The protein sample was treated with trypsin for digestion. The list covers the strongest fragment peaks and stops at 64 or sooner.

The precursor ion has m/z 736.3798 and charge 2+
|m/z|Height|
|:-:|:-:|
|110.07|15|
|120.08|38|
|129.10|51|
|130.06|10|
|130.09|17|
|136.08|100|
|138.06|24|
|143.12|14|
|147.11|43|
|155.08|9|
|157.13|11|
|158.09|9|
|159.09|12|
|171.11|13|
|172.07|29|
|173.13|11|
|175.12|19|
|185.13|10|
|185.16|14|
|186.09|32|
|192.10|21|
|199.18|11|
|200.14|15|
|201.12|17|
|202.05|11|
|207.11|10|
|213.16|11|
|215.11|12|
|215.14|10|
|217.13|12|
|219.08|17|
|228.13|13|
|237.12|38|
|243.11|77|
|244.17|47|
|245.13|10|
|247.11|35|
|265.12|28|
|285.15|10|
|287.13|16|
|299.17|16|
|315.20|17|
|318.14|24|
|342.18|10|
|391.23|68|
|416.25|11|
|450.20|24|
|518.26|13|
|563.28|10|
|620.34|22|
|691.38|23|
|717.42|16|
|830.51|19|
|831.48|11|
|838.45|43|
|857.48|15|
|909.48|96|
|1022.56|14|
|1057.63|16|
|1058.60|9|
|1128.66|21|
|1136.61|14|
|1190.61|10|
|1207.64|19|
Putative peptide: YTANIAFAGFTAPK
Match confidence: firm, 99%
Modified residues: none
Molecular formula: C70H102N16O19
Theoretical neutral mass: 1470.7507 Da
Precursor mass error: -3.8 ppm
Intensity explained: 59%
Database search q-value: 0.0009
Peptide ends: one end was not made by the enzyme
Ion assignments:
m/z 120.08: immonium F
m/z 129.10: y1-H2O
m/z 130.09: y1-NH3
m/z 136.08: immonium Y
m/z 147.11: y1
m/z 157.13: internal IA-CO
m/z 158.09: internal AN-CO
m/z 185.13: internal IA
m/z 186.09: internal AN
m/z 200.14: internal NI-CO
m/z 228.13: internal NI
m/z 237.12: a2
m/z 244.17: y2
m/z 247.11: b2-H2O
m/z 265.12: b2
m/z 287.13: internal TAN
m/z 299.17: internal ANI
m/z 315.20: y3
m/z 318.14: b3-H2O
m/z 416.25: y4
m/z 450.20: b4
m/z 563.28: b5
m/z 620.34: y6
m/z 691.38: y7
m/z 838.45: y8
m/z 909.48: y9
m/z 1022.56: y10
m/z 1136.61: y11
m/z 1190.61: y12-NH3
m/z 1207.64: y12